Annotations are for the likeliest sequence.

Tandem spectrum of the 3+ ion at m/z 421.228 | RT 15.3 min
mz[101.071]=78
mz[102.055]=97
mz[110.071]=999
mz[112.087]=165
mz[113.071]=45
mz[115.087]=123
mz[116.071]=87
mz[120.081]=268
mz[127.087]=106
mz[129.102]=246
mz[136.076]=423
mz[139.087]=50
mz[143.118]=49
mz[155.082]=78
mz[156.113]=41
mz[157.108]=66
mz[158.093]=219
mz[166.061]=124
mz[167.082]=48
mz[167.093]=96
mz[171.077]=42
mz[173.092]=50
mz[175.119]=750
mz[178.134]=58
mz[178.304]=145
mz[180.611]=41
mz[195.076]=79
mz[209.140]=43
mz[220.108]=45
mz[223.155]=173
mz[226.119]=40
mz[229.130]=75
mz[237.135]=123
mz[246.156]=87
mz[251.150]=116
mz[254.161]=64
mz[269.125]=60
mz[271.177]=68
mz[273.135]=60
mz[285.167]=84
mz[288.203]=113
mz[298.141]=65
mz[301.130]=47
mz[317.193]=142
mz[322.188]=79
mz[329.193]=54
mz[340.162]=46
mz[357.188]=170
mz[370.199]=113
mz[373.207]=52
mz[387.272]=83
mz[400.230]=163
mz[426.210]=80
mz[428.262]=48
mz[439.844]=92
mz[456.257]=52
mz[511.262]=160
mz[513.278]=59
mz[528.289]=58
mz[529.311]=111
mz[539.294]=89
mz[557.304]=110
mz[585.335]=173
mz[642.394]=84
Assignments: 175.119 = y1, 246.156 = y2, 317.193 = y3, 357.188 = b3, 456.257 = b4, 557.304 = b5, 157.108 = y1-H2O, 158.093 = y1-NH3, 229.130 = y2-NH3, 400.230 = y4-CH4SO, 528.289 = y5-CH4SO, 340.162 = b3-NH3, 539.294 = b5-H2O, 173.092 = a2, 329.193 = a3, 428.262 = a4, 529.311 = a5, 101.071 = Q immonium, 102.055 = E immonium, 112.087 = R-NH3 immonium
Possible identities: {"AERVTLQM[Oxidation]AAR": 0.99}
Modified residues: oxidation on M8
Formula: C51H92N18O17S
Observed mass: 1260.662 Da

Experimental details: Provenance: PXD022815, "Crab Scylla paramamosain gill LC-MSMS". The biological material was derived from Scylla paramamosain. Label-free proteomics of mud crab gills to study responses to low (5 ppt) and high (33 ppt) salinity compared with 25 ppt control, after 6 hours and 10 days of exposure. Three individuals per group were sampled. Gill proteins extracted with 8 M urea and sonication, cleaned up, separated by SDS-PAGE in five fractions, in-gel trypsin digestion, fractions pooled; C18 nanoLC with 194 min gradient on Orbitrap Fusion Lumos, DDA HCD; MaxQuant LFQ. Enzyme used for proteolysis: trypsin. Fragmentation was carried out by HCD, with Orbitrap Fusion Lumos as the instrument.